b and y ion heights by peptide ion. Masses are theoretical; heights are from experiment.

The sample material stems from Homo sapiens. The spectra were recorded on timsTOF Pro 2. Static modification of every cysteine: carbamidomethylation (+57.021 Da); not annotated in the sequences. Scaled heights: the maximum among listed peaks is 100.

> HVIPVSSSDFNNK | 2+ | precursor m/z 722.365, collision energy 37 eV
350.219 | 82 <b3>; 375.199 | 36 <y3>; 447.271 | 99 <b4>; 522.267 | 100 <y4>; 1094.511 | 42 <y10>; 1207.595 | 75 <y11>

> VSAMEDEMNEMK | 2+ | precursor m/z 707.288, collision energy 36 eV
258.145 | 88 <b3>; 278.153 | 88 <y2>; 389.185 | 89 <b4>; 407.196 | 59 <y3>; 521.239 | 62 <y4>; 633.255 | 8 <b6>
652.279 | 65 <y5>; 762.297 | 48 <b7>; 781.322 | 63 <y6>; 896.349 | 35 <y7>; 1025.391 | 100 <y8>; 1136.423 | 30 <b10>
1156.432 | 62 <y9>; 1227.469 | 25 <y10>; 1314.501 | 42 <y11>

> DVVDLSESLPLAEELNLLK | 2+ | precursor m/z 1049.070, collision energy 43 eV
314.171 | 84 <b3>; 487.324 | 26 <y4>; 542.282 | 60 <b5>; 600.408 | 100 <y5>; 629.314 | 58 <b6>; 729.451 | 55 <y6>
845.389 | 30 <b8>; 929.530 | 49 <y8>; 1139.667 | 95 <y10>; 1239.647 | 82 <b12>; 1339.783 | 63 <y12>; 1468.826 | 14 <y13>

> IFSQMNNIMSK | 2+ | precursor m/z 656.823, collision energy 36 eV
365.185 | 60 <y3>; 476.250 | 19 <b4>; 592.312 | 19 <y5>; 607.291 | 38 <b5>; 706.355 | 56 <y6>; 835.377 | 19 <b7>
837.396 | 55 <y7>; 965.454 | 25 <y8>; 1052.486 | 100 <y9>; 1199.555 | 53 <y10>

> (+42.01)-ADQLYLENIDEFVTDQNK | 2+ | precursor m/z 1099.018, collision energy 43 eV
261.156 | 73 <y2>; 357.140 | 64 <b3>; 389.214 | 23 <y3>; 470.225 | 100 <b4>; 504.241 | 19 <y4>; 605.289 | 37 <y5>
633.288 | 36 <b5>; 704.357 | 18 <y6>; 746.372 | 26 <b6>; 851.426 | 19 <y7>; 875.415 | 33 <b7>; 980.468 | 9 <y8>
989.457 | 14 <b8>; 1095.495 | 20 <y9>; 1102.542 | 17 <b9>; 1208.579 | 9 <y10>; 1322.622 | 19 <y11>; 1346.611 | 17 <b11>
1451.665 | 8 <y12>; 1564.749 | 9 <y13>

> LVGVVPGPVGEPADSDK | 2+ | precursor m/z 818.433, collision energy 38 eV
262.140 | 100 <y2>; 369.250 | 44 <b4>; 468.318 | 50 <b5>; 565.371 | 29 <b6>; 632.289 | 41 <y6>; 761.331 | 19 <y7>
818.353 | 49 <y8>; 1071.495 | 42 <y11>; 1168.548 | 67 <y12>; 1267.616 | 7 <y13>